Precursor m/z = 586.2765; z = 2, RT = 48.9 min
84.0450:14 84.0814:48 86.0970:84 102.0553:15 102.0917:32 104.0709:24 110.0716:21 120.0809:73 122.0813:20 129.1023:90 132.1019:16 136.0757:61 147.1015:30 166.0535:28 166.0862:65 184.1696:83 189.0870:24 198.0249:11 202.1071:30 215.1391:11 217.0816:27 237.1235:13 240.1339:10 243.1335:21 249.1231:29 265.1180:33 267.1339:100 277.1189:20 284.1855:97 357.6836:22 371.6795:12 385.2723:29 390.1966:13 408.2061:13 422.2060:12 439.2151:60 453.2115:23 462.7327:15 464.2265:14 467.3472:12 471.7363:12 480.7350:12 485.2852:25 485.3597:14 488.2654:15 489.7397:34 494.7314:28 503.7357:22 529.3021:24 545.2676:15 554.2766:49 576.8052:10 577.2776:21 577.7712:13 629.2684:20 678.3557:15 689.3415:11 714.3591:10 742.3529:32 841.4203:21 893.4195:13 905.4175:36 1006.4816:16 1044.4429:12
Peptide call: SEKHM[+15.9949]IYTF
Certainty: 99%
Error: +0.4 ppm
Cleavages seen: 5 of 8
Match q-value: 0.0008
From protein: Muskelin (MKLN1, Q9UL63)
Position in protein: 396-404
Measured neutral mass: 1170.538 Da
Peak annotations: 267.1339 y2, 86.0970 immonium L/I, 120.0809 immonium F, 166.0862 y1, 136.0757 immonium Y, 554.2766 prec-CH4SO²⁺, 84.0814 immonium K-NH3, 905.4175 b7, 742.3529 b6, 249.1231 y2-H2O, 494.7314 b8-H2O²⁺, 217.0816 b2, 189.0870 a2, 453.2115 b7²⁺, 503.7357 b8²⁺, 841.4203 b7-CH4SO, 110.0716 immonium H, 629.2684 b5, 678.3557 b6-CH4SO, 102.0553 immonium E, 464.2265 b4-H2O, 84.0450 immonium E-H2O, 371.6795 b6²⁺, 714.3591 a6

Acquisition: This one is from Homo sapiens. Recorded for this sample: strain: HMy2.C1R transfected with HLA-B*40:02; material: B lymphoblastoid cells; extract: HLA class I-bound peptides (W6/32 immunoaffinity, acid elution). Proteolytic digestion was not part of the sample preparation. MS2 spectra: HCD, acquired on Q Exactive.